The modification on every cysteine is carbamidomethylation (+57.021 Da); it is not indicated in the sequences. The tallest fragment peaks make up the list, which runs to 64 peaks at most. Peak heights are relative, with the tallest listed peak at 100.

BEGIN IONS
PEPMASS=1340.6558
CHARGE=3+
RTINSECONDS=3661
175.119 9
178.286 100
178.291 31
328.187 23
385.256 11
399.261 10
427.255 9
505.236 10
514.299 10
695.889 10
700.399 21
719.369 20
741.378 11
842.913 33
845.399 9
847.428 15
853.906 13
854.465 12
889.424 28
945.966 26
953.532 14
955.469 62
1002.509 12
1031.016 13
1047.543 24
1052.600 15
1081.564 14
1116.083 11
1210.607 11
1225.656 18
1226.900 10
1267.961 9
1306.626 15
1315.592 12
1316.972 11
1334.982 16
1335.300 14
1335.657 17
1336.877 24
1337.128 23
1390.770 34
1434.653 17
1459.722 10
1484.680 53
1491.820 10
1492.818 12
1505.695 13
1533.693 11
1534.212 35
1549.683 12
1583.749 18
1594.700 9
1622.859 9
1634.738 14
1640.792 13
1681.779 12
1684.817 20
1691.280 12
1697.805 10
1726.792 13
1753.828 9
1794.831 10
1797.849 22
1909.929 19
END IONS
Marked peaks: 175.119 (y1) | 385.256 (y3) | 514.299 (y4) | 1081.564 (y10) | 1390.770 (y13) | 695.889 (y13^2) | 1491.820 (y14) | 1622.859 (y15) | 1484.680 (y27^2) | 1534.212 (y28^2) | 1583.749 (y29^2) | 1697.805 (y31^2) | 328.187 (b3) | 427.255 (b4) | 741.378 (b7) | 854.465 (b8) | 953.532 (b9) | 1052.600 (b10) | 1315.592 (b24^2) | 1753.828 (b33^2) | 399.261 (a4) | 1334.982 (precursor-NH3^3) | 1492.818 (y14+i)
Assignment: LVDVAQDLVVTEDDCGTHEGIMMTPVIEGGD[-18.0106]VKEPLR
Posterior probability: 25%
Close rivals: LVDVAQDLVVTEDDCGTHEGIMMTPVIE[-18.0106]GGDVKEPLR [15%]; something else [60%]
Positional isomers that this scan does not fully resolve.

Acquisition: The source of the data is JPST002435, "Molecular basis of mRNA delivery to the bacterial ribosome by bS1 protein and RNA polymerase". The sample comes from Escherichia coli. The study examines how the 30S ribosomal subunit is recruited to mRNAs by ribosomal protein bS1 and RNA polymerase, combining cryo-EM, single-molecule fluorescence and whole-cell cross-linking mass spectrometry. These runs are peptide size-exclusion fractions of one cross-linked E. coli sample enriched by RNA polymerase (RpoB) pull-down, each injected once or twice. Sample conditions: fraction: peptide SEC fraction 5. The proteins had been digested by trypsin. The instrument was Orbitrap Fusion Lumos, and the fragmentation method was HCD.